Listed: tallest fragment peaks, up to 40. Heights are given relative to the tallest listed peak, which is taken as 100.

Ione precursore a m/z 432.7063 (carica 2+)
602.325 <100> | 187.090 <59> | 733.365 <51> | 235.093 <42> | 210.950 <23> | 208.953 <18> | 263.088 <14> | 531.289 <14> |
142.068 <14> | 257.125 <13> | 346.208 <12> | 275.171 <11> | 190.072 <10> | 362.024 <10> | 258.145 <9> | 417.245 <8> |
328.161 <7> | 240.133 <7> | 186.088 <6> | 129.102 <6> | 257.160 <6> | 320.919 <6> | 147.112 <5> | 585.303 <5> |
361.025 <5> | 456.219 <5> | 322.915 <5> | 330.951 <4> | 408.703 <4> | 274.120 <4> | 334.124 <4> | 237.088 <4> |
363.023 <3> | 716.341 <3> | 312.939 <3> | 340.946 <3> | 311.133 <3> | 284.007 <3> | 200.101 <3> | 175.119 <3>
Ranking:
#1 MMANAAQK | 99%
Modified residues: none
Molecular formula: C34H61N11O11S2
Theoretical neutral mass: 863.3993 Da
Precursor error: -1.5 ppm
Bond coverage: 7 of 7
Stretches of unproven order: none
Interpreted peaks:
602.325 <100> = y(6) | 187.090 <59> = n/a | 733.365 <51> = y(7) | 235.093 <42> = a(2) | 210.950 <23> = n/a | 208.953 <18> = n/a | 263.088 <14> = b(2) | 531.289 <14> = y(5) |
142.068 <14> = n/a | 257.125 <13> = int ANA | 346.208 <12> = y(3) | 275.171 <11> = y(2) | 190.072 <10> = n/a | 362.024 <10> = n/a | 258.145 <9> = y(2)-NH3 | 417.245 <8> = y(4) |
328.161 <7> = int ANAA | 240.133 <7> = n/a | 186.088 <6> = int AN | 129.102 <6> = y(1)-H2O | 257.160 <6> = y(2)-H2O | 320.919 <6> = n/a | 147.112 <5> = y(1) | 585.303 <5> = y(6)-NH3 |
361.025 <5> = n/a | 456.219 <5> = n/a | 322.915 <5> = n/a | 330.951 <4> = n/a | 408.703 <4> = n/a | 274.120 <4> = n/a | 334.124 <4> = b(3) | 237.088 <4> = n/a |
363.023 <3> = n/a | 716.341 <3> = y(7)-NH3 | 312.939 <3> = n/a | 340.946 <3> = n/a | 311.133 <3> = n/a | 284.007 <3> = n/a | 200.101 <3> = int AQ | 175.119 <3> = n/a

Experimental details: The sample was obtained from Homo sapiens. MS/MS fragmentation: HCD.